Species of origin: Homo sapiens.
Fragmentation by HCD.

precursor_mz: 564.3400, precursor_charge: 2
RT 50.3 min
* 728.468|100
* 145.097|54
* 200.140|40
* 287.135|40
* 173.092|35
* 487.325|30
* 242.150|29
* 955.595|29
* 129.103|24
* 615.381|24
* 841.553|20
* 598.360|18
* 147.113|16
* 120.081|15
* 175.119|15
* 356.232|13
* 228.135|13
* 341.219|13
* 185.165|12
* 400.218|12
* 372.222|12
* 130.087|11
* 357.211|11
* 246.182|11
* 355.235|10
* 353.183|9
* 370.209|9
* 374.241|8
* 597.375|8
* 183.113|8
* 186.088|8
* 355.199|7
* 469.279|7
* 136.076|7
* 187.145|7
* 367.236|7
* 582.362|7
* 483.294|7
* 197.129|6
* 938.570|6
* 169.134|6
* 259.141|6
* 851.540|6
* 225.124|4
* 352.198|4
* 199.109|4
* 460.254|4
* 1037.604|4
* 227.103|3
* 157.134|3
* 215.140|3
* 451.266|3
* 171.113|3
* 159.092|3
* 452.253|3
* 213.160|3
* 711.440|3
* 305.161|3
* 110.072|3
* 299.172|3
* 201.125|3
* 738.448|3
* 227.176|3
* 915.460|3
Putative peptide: TANILQLQVK
Reliability: 0.90
Modified residues: none
Molecular formula: C50H90N14O15
Matched intensity: 78%
Backbone bonds with an ion: 8 of 9
Taxon: Homo sapiens
Neutral mass: 1126.665 Da
Order taken from the database: T1-A2
Assignments:
y1: 147.113
y2: 246.182
y3: 374.241
y4: 487.325
y5: 615.381
y6: 728.468
y7: 841.553
y8: 955.595
b2: 173.092
b3: 287.135
b4: 400.218
y1-H2O: 129.103
y1-NH3: 130.087
y3-H2O: 356.232
y3-NH3: 357.211
y5-NH3: 598.360
y6-NH3: 711.440
y8-NH3: 938.570
a2: 145.097
a3: 259.141
a4: 372.222
internal AN: 186.088
internal NI-CO: 200.140
internal IL: 227.176
internal NI: 228.135
internal LQ: 242.150
internal ANI: 299.172
internal NIL: 341.219
internal ILQ: 355.235
internal QLQ: 370.209
internal NILQ: 469.279
internal LQLQ: 483.294